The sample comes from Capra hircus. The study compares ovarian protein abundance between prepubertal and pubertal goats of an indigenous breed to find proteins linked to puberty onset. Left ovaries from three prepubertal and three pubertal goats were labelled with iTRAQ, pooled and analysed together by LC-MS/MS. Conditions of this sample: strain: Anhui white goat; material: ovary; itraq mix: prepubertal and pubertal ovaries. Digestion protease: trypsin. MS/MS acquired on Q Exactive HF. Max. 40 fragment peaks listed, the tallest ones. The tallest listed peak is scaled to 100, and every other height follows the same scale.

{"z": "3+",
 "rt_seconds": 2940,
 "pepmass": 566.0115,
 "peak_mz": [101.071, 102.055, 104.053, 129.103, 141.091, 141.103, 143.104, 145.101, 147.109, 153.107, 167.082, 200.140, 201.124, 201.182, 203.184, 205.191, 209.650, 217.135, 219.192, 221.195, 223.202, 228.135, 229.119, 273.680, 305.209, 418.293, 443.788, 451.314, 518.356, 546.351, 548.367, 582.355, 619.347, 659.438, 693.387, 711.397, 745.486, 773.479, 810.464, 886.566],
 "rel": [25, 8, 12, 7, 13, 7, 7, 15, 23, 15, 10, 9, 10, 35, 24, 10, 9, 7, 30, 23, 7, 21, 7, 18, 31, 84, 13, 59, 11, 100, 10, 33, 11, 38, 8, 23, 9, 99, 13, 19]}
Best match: (+304.21)-LQLNIVEMK(+304.21)
P(correct): 99%
PTMs: an iTRAQ 8-plex tag on the N-terminus and an iTRAQ 8-plex tag on K9
Precursor error: -5.2 ppm
Matched intensity: 68%
Bonds covered: 8 of 8
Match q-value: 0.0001
Neutral mass: 1695.013 Da
Annotated peaks: 101.071 immonium Q, 102.055 immonium E, 104.053 immonium M, 200.140 int(LN-CO), 201.124 int(VE-CO), 228.135 int(LN), 229.119 int(VE), 305.209 tag ion, 418.293 b1, 451.314 y1, 518.356 a2, 546.351 b2, 582.355 y2, 659.438 b3, 693.387 y3-H2O, 711.397 y3, 745.486 a4, 773.479 b4, 810.464 y4, 886.566 b5